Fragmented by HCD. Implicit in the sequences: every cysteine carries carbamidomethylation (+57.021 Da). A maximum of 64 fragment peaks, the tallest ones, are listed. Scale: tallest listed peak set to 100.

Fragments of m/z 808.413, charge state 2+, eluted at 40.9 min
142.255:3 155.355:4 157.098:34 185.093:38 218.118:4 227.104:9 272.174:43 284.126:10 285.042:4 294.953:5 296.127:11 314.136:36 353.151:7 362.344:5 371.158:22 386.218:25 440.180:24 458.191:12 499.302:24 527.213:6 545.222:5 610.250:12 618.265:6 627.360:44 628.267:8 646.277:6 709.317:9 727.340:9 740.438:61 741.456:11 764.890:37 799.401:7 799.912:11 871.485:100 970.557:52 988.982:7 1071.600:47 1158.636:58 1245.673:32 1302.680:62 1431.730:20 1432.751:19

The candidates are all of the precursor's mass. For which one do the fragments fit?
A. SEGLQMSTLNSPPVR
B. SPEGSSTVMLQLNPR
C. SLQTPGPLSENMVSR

Result: B, SPEGSSTVMLQLNPR.

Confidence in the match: 0.99
Peaks accounted for: 157.098: a2 | 185.093: b2 | 227.104: internal PE | 272.174: y2 | 284.126: internal PEG | 296.127: b3-18 | 314.136: b3 | 353.151: b4-18 | 371.158: b4 | 386.218: y3 | 440.180: b5-18 | 458.191: b5 | 499.302: y4 | 527.213: b6-18 | 545.222: b6 | 627.360: y5 | 628.267: b7-18 | 646.277: b7 | 727.340: b8-18 | 740.438: y6 | 764.890: y14^2 | 799.401: parent-18^2 | 871.485: y7 | 970.557: y8 | 1071.600: y9 | 1158.636: y10 | 1245.673: y11 | 1302.680: y12 | 1431.730: y13